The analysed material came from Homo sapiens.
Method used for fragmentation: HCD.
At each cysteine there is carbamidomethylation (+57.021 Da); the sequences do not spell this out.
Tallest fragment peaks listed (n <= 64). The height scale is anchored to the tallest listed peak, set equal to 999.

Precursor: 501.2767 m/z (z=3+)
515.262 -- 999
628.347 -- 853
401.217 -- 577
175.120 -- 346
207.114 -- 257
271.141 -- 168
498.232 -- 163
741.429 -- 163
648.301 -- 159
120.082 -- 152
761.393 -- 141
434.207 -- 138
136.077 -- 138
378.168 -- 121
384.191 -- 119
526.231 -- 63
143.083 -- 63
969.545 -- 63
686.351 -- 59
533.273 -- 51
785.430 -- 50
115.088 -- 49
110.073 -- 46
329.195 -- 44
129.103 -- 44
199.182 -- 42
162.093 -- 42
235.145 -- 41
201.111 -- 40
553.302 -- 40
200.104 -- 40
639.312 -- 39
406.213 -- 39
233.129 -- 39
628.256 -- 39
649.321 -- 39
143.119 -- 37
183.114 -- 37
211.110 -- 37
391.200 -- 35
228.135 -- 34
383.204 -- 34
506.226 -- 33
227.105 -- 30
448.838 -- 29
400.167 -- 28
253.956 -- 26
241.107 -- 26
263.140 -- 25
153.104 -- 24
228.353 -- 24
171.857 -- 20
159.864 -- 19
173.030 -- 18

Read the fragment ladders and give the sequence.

Converting the precursor at m/z 501.2767 (3+) to neutral mass gives 1500.808 Da.

y series, reading in from the C-terminus, initial value water plus a proton (19.018):
y1 175.120: +156.102 = R
y3 401.217: +226.097 = possibly E + P (order not shown)
y4 515.262: +114.045 = N
y5 628.347: +113.085 = L/I
y6 741.429: +113.082 = L/I
y8 969.545: +228.116 = possibly D + L/I, or E + V (order not shown)
Whole peptide (MH+) minus the last y ion: 532.27 = a stretch that the mass alone does not identify

The b ladder begins at 1.007 (a proton) and is read from the N-terminus:
b2 143.083: +142.076 = possibly A + A
b3 271.141: +128.058 = Q
b4 434.207: +163.066 = Y
b5 533.273: +99.066 = V
b6 648.301: +115.028 = D
b7 761.393: +113.092 = L/I

Partial sequence: {142.076}QYVDLLLN{226.097}R. L stands for leucine or isoleucine, which have the same mass.

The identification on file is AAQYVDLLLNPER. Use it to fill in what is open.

142.076 = AA (calculated 142.074)
226.097 = PE (calculated 226.095)
The peptide's calculated mass is 1500.794 Da.

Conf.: almost certain
Fragment annotation: y4 515.262 | y5 628.347 | y3 401.217 | y1 175.120 | b3 271.141 | y4-NH3 498.232 | y6 741.429 | b6 648.301 | b7 761.393 | b4 434.207 | imm. Y 136.077 | int YVD 378.168 | y3-NH3 384.191 | b2 143.083 | y8 969.545 | b5 533.273 | a2 115.088 | int YV-CO 235.145 | y3 2+ 201.111 | int AQ 200.104 | a4 406.213 | int QYV 391.200 | int LN 228.135 | y3-H2O 383.204 | int QYVD 506.226 | int PE 227.105 | int YV 263.140